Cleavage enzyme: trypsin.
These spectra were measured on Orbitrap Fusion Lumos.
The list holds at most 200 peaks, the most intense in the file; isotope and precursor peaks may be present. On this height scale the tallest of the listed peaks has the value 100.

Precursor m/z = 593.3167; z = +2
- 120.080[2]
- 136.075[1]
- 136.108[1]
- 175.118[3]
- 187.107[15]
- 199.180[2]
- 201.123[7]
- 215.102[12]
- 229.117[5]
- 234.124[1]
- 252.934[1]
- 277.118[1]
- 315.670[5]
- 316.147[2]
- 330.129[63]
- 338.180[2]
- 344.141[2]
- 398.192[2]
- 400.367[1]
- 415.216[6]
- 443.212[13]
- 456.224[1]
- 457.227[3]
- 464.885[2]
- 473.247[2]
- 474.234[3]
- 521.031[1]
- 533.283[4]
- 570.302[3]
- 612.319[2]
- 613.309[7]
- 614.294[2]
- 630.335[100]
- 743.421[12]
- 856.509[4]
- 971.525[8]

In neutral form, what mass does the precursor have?
By the relation M = (m/z − 1.00728) × 2, M is 1184.619 Da.

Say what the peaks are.
175.12 -> y1 +R, 533.28 -> y4 +PFN, 630.34 -> y5 +P, 315.67 -> y5²⁺, 743.42 -> y6 +I, 856.51 -> y7 +L, 971.53 -> y8 +D, 215.10 -> b2 +DV, 330.13 -> b3 +D, 443.21 -> b4 +L, 613.31 -> y5-NH3, 187.11 -> a2, 415.22 -> a4, 201.12 -> DL-CO internal, 229.12 -> DL internal, 456.22 -> PPFN internal, 120.08 -> immonium F

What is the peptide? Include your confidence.
- DVDLIPPFNR	near certain, 99%

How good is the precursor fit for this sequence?
The calculated m/z comes out at 593.3168, for an error of -0.1 ppm.